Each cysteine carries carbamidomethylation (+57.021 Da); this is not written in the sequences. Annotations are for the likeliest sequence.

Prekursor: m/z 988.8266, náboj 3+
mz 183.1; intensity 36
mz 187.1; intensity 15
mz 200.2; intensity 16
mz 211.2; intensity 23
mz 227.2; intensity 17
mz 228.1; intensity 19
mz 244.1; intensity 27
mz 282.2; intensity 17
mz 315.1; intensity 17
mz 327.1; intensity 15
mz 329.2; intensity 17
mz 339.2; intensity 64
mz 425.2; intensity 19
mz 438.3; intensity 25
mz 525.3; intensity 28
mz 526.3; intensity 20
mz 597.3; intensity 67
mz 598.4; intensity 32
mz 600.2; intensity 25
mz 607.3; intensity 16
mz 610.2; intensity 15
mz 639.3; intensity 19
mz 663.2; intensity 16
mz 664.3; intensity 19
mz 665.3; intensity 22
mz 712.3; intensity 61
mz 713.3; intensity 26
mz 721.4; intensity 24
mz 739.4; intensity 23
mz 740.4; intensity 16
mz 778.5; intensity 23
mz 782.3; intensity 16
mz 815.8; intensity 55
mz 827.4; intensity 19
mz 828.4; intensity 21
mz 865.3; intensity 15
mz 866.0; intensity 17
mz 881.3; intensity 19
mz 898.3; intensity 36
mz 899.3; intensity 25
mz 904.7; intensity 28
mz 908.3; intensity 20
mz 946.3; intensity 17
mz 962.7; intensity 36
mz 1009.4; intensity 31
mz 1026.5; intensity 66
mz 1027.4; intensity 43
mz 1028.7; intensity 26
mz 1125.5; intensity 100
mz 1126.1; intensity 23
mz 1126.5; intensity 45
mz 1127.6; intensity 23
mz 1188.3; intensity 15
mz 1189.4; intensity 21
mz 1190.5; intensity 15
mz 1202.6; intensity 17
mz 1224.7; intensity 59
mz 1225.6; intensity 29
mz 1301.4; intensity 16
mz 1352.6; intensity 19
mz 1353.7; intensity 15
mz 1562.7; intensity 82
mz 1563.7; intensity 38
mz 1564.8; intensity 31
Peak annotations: {"y3": 425.2, "y5": 597.3, "y6": 712.3, "y7": 827.4, "y8": 898.3, "y9": 1026.5, "y10": 1125.5, "y12": 1352.6, "y14": 1562.7, "y14²⁺": 782.3, "b2": 187.1, "b3": 244.1, "b4": 315.1, "b7": 664.3, "y8-NH3": 881.3, "y9-NH3": 1009.4, "y11 or y23²⁺": 1224.7, "y5 13C": 598.4, "y6 13C": 713.3, "y8 13C": 899.3, "y9 13C": 1027.4, "y12 13C": 1353.7, "y14 13C": 1563.7}
First choice: GEGAAMM(ox)PIAGGELTPIQVVQADDTAHLR [toss-up, 60%]; alternatively GEGAAM(ox)MPIAGGELTPIQVVQADDTAHLR [toss-up, 40%]
Protein: 3'(2'),5'-bisphosphate nucleotidase (Tery_1792, Q114M3)
Species: Trichodesmium erythraeum
Measured neutral mass: 2963.458 Da

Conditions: The sample derives from Trichodesmium erythraeum IMS101. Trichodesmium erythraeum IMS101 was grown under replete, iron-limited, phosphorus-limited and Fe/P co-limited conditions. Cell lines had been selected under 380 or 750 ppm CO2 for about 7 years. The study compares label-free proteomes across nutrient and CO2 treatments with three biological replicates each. Conditions of this sample: strain: IMS101. The enzyme used for digestion was trypsin. The measurements were made on Orbitrap Fusion. Fragment masses are of low resolution, good to about 0.5 m/z.